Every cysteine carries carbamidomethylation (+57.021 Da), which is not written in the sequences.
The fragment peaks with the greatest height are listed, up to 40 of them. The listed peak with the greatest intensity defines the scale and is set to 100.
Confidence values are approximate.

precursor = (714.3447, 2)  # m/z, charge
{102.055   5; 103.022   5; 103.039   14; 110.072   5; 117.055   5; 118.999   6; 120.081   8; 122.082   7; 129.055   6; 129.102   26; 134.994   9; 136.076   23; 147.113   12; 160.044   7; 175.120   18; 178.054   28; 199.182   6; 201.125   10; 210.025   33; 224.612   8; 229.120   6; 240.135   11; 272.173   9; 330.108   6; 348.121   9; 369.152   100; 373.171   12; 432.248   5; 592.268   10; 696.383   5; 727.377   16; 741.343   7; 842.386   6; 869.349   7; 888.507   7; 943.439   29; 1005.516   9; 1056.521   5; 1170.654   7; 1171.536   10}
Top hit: ASYTGSAMINPTSK - low or KGGGGGAGGGGGGGGGGTPR - very low
The fragments do not clearly separate these candidates.
Precursor neutral mass: 1426.675 Da
Assigned peaks under the best match: 147.113 -> y1, 432.248 -> y4, 1005.516 -> y10, 129.102 -> y1-H2O, 136.076 -> Y immonium

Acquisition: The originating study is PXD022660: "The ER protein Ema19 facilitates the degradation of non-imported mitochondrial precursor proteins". The study covers Chlamydomonas reinhardtii and Saccharomyces cerevisiae. Recorded for this sample: material: cell lysate; medium: full medium with 2% glucose; extract: GFP-Trap co-immunoprecipitation, on-bead tryptic digest. Peptides were produced with trypsin as the protease. Measurements were performed with Q Exactive HF as the instrument. Note that fragments of known charge are reported as if singly charged.